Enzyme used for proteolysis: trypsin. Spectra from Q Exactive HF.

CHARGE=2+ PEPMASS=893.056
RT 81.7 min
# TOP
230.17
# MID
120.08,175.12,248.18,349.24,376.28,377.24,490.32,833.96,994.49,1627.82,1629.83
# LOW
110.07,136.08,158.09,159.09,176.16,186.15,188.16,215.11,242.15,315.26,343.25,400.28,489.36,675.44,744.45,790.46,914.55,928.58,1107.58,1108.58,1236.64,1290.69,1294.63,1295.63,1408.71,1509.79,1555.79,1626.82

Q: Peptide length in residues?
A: The peptide is 13 residues long.

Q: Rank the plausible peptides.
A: {"(+229.16)-LGVGTSIGPVWLK(+229.16)": "very high, 99%"}

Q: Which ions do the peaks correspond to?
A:
159.09  immonium W
230.17  tag ion
315.26  a1
343.25  b1
376.28  y1
400.28  b2
489.36  y2
675.44  y3
744.45  b6
914.55  b8
928.58  y6